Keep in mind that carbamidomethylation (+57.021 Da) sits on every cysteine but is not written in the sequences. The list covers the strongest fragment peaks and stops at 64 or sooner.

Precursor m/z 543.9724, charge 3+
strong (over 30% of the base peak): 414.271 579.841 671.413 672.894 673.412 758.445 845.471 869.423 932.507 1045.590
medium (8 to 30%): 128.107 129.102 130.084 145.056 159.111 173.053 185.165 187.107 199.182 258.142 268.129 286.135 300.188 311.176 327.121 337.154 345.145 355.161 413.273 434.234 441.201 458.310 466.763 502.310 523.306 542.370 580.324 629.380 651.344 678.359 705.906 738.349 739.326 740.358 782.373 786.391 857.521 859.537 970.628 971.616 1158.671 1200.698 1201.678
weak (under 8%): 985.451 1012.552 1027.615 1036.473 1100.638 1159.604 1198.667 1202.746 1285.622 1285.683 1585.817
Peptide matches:
- DGLSVLLSSSEKPAVK [0.99]
PTMs: none | Monoisotopic mass: 1628.8985 Da | Precursor error: -1.9 ppm | Intensity explained: 59% | Bonds covered: 12 of 15 | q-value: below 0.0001 | Stretches of unproven order: D1-G2, A14-K16
Ion assignments: 159.111 [y3^2], 414.271 [y4], 542.370 [y5], 671.413 [y6], 758.445 [y7], 845.471 [y8], 932.507 [y9], 466.763 [y9^2], 1045.590 [y10], 523.306 [y10^2], 1158.671 [y11], 579.841 [y11^2], 629.380 [y12^2], 672.894 [y13^2], 173.053 [b2], 286.135 [b3], 129.102 [y1-H2O], 300.188 [y3-NH3], 268.129 [b3-H2O], 355.161 [b4-H2O], 258.142 [a3], 187.107 [int(SV)], 413.273 [int(LSVL)]

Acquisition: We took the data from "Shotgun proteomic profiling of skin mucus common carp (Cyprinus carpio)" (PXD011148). Sample origin: Cyprinus carpio. Conditions of this sample: material: skin mucus; treatment: non-exposed control; group: non-exposed control. The digestion used trypsin. Measured on TripleTOF 5600.